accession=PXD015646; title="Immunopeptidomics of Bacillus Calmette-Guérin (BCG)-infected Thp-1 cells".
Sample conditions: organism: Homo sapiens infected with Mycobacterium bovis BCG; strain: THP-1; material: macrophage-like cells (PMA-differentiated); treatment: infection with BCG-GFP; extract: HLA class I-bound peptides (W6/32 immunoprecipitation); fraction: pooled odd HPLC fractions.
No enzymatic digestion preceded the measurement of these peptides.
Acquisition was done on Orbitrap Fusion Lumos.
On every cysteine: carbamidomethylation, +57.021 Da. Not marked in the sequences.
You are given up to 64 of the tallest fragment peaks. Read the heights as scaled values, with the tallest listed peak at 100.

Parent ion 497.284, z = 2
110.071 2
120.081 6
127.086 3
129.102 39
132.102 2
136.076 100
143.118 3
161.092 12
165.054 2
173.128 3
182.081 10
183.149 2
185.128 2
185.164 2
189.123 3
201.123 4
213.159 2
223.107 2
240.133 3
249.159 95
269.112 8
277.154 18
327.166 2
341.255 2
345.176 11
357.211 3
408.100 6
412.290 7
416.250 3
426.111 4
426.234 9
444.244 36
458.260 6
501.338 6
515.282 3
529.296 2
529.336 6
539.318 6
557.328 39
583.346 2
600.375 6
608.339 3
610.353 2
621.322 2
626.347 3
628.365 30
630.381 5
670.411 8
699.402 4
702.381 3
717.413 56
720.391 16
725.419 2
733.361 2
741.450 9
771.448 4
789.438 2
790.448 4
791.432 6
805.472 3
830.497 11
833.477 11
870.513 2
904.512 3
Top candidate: YLSEKVLAA (secure)
Calculated monoisotopic mass: 992.5542 Da; Backbone bonds with an ion: 8 of 8; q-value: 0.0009; Source protein: Coatomer subunit beta' (COPB2, P35606); Protein positions: 490-498; Neutral mass: 992.553 Da; Stretches of unproven order: none
Marked peaks: y2 at 161.09, y5 at 501.34, y6 at 630.38, y7 at 717.41, y8 at 830.50, b2 at 277.15, b5 at 621.32, b6 at 720.39, b7 at 833.48, b8 at 904.51, y7-18 at 699.40, b6-18 at 702.38, b8-17^2 at 444.24, a2 at 249.16, internal LS-28 at 173.13, internal LA at 185.13, internal VL-28 at 185.16, internal LS at 201.12, internal VL at 213.16, internal SEK-18 at 327.17, internal KVL at 341.26, internal SEK at 345.18, internal EKV at 357.21, internal KVLA at 412.29, internal LSEK at 458.26, imm. Y at 136.08